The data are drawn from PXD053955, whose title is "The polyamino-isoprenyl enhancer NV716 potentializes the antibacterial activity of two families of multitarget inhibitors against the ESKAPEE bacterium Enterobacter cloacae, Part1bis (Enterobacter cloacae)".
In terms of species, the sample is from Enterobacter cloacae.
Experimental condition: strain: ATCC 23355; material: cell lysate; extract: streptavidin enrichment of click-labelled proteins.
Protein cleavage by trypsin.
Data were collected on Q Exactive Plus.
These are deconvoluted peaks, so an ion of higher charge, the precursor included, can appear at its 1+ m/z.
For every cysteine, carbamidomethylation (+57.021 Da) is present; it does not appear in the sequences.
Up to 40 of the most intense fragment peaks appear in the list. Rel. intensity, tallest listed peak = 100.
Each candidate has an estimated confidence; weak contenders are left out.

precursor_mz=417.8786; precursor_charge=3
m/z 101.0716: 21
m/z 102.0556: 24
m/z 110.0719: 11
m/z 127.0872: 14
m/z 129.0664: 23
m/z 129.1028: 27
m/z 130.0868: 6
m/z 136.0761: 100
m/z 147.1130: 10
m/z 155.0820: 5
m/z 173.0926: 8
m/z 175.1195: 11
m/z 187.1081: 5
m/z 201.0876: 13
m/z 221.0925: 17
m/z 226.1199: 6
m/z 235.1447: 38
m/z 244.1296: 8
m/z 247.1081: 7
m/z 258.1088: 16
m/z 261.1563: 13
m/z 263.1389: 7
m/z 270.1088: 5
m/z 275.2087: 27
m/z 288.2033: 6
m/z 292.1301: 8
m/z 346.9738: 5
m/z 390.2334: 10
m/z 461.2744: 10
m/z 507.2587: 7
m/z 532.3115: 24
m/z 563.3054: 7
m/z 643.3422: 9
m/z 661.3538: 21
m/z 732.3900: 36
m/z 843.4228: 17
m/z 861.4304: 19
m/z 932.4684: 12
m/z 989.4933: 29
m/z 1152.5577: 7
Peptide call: VYGAEAEAADKK - almost certain, 99%
Modified residues: none
Elemental formula: C54H86N14O20
Error: -0.2 ppm
Matched intensity: 85%
Stretches of unproven order: none
Peak annotations: 101.0716: internal GA-CO | 102.0556: E immonium | 129.0664: internal GA | 129.1028: y1-H2O | 130.0868: y1-NH3 | 136.0761: Y immonium | 147.1130: y1 | 173.0926: internal AE-CO | 187.1081: y3-NH3²⁺ | 201.0876: internal AE | 221.0925: internal YG | 235.1447: a2 | 244.1296: internal DK | 258.1088: internal GAE | 263.1389: b2 | 275.2087: y2 | 292.1301: internal YGA | 390.2334: y3 | 461.2744: y4 | 532.3115: y5 | 643.3422: y6-H2O | 661.3538: y6 | 732.3900: y7 | 843.4228: y8-H2O | 861.4304: y8 | 932.4684: y9 | 989.4933: y10 | 1152.5577: y11